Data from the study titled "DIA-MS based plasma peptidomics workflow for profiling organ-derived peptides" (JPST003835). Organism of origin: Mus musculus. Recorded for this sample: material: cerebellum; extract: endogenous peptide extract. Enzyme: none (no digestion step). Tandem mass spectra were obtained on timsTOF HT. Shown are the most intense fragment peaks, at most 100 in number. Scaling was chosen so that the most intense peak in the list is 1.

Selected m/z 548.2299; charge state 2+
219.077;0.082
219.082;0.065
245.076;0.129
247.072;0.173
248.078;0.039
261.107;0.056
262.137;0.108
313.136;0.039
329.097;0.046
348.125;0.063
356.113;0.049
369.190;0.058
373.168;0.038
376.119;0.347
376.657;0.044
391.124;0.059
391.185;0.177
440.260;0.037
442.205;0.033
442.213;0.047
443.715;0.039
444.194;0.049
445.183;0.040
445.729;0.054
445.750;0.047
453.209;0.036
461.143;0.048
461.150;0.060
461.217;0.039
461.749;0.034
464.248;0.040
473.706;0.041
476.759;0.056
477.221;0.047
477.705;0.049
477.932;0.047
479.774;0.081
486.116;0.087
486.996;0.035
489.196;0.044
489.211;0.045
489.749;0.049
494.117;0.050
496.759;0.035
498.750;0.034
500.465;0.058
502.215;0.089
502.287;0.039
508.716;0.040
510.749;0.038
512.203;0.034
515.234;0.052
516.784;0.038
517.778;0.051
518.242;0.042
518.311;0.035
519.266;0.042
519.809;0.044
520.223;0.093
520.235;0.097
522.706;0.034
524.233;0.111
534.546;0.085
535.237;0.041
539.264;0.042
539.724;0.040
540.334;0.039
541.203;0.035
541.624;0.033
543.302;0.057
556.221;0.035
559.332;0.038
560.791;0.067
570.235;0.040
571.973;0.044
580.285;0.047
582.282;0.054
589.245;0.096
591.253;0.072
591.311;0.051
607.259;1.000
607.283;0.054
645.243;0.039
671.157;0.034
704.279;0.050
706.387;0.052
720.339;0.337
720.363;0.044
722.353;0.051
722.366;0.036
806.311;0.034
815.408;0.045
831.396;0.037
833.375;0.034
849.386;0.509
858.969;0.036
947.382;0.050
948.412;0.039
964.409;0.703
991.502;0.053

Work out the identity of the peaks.
219.082 = a2, 245.076 = DE internal, 247.072 = b2, 262.137 = y2, 348.125 = a3, 373.168 = y3-H2O, 376.119 = b3, 391.185 = y3, 461.150 = SEED internal, 473.706 = y8-H2O++, 489.196 = b4, 502.215 = y4-H2O, 520.223 = y4, 539.724 = precursor-NH3++, 589.245 = y5-H2O, 607.259 = y5, 720.339 = y6, 849.386 = y7, 947.382 = y8-NH3, 964.409 = y8

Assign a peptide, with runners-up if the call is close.
1. MDELSEEDK [99%]

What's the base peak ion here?
Peak m/z 607.259 -> y5: the last 5 residues (SEEDK), charge 1+.

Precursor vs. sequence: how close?
Theoretical m/z = 548.2292, thus error = +1.3 ppm.

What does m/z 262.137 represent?
mz=262.137; ion=y2; description=the last 2 residues (DK), charge 1+